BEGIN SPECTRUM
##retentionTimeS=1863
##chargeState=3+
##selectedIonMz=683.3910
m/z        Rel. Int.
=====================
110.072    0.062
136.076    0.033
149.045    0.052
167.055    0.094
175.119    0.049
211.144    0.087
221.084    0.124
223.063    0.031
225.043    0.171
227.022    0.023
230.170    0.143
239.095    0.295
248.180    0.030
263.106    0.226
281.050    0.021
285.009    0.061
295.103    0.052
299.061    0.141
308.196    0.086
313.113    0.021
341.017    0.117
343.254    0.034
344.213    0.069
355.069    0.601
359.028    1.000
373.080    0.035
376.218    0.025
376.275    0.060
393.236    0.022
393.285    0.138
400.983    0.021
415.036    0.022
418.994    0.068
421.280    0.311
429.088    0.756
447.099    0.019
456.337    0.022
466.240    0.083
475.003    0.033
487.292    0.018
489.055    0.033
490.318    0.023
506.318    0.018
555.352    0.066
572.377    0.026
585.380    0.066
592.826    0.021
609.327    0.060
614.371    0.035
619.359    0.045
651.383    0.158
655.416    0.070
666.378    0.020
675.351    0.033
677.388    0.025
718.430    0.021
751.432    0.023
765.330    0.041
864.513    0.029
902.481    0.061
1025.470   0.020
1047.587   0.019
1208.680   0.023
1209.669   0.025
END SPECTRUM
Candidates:
1. (+229.16)-VLGDHLHTN(+0.98)LVENK(+229.16) (prob. 85%)
2. other (prob. 15%)
Elemental formula: C85[13C]8H152N22[15N]2O27
Calculated mass: 2047.1468 Da
Precursor error: +2.1 ppm
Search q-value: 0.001
Protein match: Glutamine synthetase (DQK91_03950, A0A6P1ZJN8)
Residues: 412-425
Species: Oceanidesulfovibrio marinus
Neutral mass: 2047.151 Da
Annotated peaks: 110.072 is H immonium, 230.170 is cleaved tag, 376.218 is b5++, 376.275 is y1, 490.318 is y2, 592.826 is y8++, 609.327 is b9++, 614.371 is b4, 619.359 is y3, 677.388 is p-H2O+++, 718.430 is y4, 751.432 is b5, 864.513 is b6, 1047.587 is y7

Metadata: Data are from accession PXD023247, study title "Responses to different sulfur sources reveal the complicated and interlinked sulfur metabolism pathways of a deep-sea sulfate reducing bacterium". Species: Oceanidesulfovibrio marinus. Sample conditions: run type: fraction series; strain: CS1; material: cells. Protease: trypsin. MS/MS on Q Exactive Plus, fragmentation by HCD.